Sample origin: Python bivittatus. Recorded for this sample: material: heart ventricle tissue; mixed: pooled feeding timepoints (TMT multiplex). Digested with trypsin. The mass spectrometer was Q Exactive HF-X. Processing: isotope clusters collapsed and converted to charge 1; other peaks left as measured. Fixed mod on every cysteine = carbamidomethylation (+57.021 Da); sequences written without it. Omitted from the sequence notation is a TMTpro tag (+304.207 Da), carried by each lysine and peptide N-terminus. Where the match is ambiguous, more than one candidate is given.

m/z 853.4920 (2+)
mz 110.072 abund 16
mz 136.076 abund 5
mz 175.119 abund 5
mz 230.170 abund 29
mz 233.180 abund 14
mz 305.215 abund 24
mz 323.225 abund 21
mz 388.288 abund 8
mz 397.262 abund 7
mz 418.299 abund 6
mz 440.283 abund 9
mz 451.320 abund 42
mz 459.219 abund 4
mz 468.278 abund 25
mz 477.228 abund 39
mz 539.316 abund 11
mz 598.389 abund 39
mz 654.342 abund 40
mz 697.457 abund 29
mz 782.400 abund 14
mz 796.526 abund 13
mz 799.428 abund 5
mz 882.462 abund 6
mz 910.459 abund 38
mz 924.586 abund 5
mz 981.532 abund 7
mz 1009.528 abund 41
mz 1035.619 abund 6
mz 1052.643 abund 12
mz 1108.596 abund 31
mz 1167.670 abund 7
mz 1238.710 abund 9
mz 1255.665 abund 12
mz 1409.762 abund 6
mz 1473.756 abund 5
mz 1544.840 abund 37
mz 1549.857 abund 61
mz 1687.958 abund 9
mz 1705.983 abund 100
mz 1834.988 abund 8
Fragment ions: 451.32 [y1]; 598.39 [y2]; 697.46 [y3]; 796.53 [y4]; 924.59 [y5]; 1052.64 [y6]; 1167.67 [y7]; 1238.71 [y8]; 468.28 [b1]; 539.32 [b2]; 654.34 [b3]; 782.40 [b4]; 910.46 [b5]; 1009.53 [b6]; 1108.60 [b7]; 1255.67 [b8]; 1035.62 [y6-17]; 440.28 [a1]; 882.46 [a5]; 981.53 [a6]; 1705.98 [p]; 136.08 [imm(Y)]; 305.22 [whole tag]
Proposed peptide: YADQQVVFK
Confidence: confident, 99%
Modifications: only the fixed ones
Theoretical neutral mass: 1704.9696 Da
Bond coverage: 8 of 8
From protein: Kinesin-like protein KIF13A isoform X1 (KIF13A, A0A9F5MSF0)
Residues: 73-81
Organism: Python bivittatus
Precursor neutral mass: 1704.969 Da
Order taken from the database: none